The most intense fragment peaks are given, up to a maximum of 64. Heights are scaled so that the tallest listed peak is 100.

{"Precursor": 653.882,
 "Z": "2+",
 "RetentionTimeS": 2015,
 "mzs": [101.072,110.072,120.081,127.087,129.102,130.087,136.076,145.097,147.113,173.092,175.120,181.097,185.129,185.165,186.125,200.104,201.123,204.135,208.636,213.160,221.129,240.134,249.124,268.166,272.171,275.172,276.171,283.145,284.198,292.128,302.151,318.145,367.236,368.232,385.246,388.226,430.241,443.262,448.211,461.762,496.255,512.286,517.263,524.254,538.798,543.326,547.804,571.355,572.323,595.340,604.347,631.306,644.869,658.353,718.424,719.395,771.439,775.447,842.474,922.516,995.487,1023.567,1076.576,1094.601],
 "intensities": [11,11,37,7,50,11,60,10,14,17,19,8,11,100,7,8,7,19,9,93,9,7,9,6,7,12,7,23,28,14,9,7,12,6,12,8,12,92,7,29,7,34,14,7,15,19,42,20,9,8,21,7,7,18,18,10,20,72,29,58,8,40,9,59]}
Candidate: VLATFGFKPAAGK (prob. 99%)
Molecular formula: C63H99N15O15
Explained intensity: 72%
Backbone bonds with an ion: 11 of 12
Observed mass: 1305.749 Da
Peptide ends: one end was not made by the enzyme
Stretches of unproven order: P9-A10
Marked peaks: {"immonium F": 120.081, "y(1)-H2O": 129.102, "y(1)-NH3": 130.087, "internal AT-CO": 145.097, "y(1)": 147.113, "internal AT": 173.092, "internal LA": 185.129, "a(2)": 185.165, "y(2)-H2O": 186.125, "internal AAG": 200.104, "y(2)": 204.135, "b(2)": 213.160, "internal TF-CO": 221.129, "internal PAA": 240.134, "internal TF": 249.124, "y(3)": 275.172, "internal FK": 276.171, "b(3)": 284.198, "b(4)-H2O": 367.236, "internal KPAA": 368.232, "b(4)": 385.246, "y(8)^2": 388.226, "y(5)": 443.262, "y(9)^2": 461.762, "y(10)^2": 512.286, "y(11)-H2O^2": 538.798, "y(11)^2": 547.804, "y(6)": 571.355, "y(12)-H2O^2": 595.340, "y(12)^2": 604.347, "y(7)": 718.424, "y(8)": 775.447, "y(9)": 922.516, "y(10)": 1023.567, "y(11)": 1094.601}

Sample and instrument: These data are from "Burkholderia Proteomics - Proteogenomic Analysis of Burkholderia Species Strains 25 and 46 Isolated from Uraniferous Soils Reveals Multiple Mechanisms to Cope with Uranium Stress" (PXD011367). The analysed material came from Burkholderia sp. H5.7(2011). Sample conditions: strain: SRS-46; genome: SAMN08567954; material: cells; treatment: untreated (no uranium); dose: 0 µM uranium; time: 1 day; medium: 4 M medium with 0.04% yeast extract. Protease for the digest: trypsin. MS/MS acquired on Q Exactive.